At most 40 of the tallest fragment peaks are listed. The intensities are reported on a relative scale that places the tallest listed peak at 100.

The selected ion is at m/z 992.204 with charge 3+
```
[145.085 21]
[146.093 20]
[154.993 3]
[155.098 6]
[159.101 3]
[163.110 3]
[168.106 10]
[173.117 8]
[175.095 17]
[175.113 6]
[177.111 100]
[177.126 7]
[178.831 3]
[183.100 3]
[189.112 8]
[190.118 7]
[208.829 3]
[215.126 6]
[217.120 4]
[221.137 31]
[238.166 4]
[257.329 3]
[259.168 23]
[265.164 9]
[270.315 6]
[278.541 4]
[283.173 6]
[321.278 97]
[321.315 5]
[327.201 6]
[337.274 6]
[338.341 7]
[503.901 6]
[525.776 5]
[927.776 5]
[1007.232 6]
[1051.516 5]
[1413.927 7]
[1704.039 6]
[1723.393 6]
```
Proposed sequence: no confident match

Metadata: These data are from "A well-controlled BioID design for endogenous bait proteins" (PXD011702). Taxon: Homo sapiens. HCT116 cells, doxorubicin 1 µM and biotin 50 µM for 24 h, RIPA lysis, streptavidin bead enrichment of biotinylated proteins, on-bead trypsin digestion, label-free LC-MS/MS on Q Exactive (HCD). Recorded for this sample: strain: HCT116; material: cells; treatment: doxorubicin and biotin; dose: doxorubicin 1 µM; biotin 50 µM; time: 24 h; medium: McCoy's 5A with dialyzed FBS; extract: streptavidin enrichment of biotinylated proteins. The proteins were cleaved with trypsin. Spectra from Q Exactive. These are deconvoluted peaks, so an ion of higher charge, the precursor included, can appear at its 1+ m/z.